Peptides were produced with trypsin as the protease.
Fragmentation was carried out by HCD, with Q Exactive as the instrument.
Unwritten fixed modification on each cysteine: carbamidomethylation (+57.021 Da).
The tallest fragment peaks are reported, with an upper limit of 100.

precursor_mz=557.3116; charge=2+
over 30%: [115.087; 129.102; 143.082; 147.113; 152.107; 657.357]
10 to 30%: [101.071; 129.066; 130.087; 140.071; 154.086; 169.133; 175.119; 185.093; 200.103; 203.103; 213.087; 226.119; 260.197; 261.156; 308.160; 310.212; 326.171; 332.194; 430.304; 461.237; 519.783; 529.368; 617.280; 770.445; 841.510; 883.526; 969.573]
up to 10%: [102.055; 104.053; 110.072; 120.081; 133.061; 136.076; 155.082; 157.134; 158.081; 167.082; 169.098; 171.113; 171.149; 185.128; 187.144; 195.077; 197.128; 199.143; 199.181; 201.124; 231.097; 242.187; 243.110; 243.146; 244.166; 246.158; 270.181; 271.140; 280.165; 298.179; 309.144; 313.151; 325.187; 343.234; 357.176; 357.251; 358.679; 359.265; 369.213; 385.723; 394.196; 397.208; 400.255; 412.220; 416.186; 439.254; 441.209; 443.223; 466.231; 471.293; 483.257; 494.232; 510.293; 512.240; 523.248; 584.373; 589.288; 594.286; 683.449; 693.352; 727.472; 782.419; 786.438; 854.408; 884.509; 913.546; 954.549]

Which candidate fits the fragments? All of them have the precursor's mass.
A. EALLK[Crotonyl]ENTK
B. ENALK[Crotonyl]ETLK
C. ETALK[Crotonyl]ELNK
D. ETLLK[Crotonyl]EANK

D. Per candidate, the matched b and y ions number 2 for A, 3 for B, 4 for C and 10 for D.

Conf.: 99%
Peaks accounted for: 102.055: a1, 129.102: y1-H2O, 130.087: y1-NH3, 147.113: y1, 203.103: a2, 213.087: b2-H2O, 231.097: b2, 243.146: y2-H2O, 261.156: y2, 326.171: b3-H2O, 332.194: y3, 385.723: y6++, 397.208: internal-K[Crotonyl]EA, 439.254: b4-H2O, 443.223: y4-H2O, 461.237: y4, 510.293: internal-LK[Crotonyl]EA, 657.357: y5, 770.445: y6, 782.419: b6, 883.526: y7